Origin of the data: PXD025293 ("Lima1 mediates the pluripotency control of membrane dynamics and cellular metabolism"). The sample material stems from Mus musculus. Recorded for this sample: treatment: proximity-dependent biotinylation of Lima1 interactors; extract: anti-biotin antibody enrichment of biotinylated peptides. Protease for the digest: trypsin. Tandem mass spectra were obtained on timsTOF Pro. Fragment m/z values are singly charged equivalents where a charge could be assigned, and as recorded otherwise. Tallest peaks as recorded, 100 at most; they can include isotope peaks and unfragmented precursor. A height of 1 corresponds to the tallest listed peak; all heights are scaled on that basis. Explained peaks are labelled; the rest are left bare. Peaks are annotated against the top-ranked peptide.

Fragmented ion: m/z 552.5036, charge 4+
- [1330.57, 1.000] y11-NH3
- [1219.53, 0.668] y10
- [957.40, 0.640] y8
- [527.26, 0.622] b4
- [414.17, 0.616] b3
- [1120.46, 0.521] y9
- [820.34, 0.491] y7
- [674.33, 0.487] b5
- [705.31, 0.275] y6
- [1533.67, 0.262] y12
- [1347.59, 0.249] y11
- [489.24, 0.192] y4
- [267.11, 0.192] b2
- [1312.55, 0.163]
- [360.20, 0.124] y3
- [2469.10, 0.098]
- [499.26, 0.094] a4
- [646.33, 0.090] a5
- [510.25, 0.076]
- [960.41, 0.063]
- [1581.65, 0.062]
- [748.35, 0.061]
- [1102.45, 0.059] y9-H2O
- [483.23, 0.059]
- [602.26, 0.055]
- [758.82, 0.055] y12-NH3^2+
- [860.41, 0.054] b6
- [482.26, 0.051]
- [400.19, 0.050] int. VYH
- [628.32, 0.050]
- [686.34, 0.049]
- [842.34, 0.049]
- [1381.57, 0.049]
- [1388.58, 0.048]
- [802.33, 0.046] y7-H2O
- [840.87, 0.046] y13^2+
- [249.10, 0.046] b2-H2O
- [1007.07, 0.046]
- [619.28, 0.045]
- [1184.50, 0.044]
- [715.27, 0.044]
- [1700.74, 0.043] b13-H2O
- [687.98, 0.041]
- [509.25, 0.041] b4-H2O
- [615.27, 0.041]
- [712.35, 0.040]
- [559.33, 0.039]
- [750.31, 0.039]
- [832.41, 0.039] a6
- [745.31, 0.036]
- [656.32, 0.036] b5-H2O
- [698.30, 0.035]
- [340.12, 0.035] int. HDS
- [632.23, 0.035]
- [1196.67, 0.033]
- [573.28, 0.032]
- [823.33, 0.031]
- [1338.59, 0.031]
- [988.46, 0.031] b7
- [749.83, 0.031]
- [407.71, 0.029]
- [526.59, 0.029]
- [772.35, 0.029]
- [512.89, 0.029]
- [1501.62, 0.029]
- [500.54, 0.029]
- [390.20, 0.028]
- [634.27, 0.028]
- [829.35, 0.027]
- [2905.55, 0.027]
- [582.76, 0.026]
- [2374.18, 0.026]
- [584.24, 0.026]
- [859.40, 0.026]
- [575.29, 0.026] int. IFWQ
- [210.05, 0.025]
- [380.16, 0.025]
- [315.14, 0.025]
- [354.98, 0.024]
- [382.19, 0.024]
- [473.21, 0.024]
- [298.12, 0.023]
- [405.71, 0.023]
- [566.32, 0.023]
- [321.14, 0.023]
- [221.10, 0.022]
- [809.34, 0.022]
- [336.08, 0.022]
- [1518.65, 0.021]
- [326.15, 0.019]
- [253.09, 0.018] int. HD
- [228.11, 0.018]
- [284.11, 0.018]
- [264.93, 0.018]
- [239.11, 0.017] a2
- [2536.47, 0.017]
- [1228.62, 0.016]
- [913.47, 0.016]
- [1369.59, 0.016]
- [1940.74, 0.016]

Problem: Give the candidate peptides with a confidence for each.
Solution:
1. EHFIFWQVYHDSEEGQR [firm, 98%]

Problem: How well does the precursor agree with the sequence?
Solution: The m/z calculates to 552.5040, so the error is -0.7 ppm.

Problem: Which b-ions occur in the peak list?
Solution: b2, b3, b4, b5, b6 and b7.

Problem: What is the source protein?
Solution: UBX domain-containing protein 7 (Ubxn7, Q6P5G6), residues 177 to 193.

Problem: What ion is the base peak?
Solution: The annotation at m/z 1330.57 is y11-NH3, which stands for the last 11 residues (QVYHDSEEGQR), charge 1+ after loss of ammonia.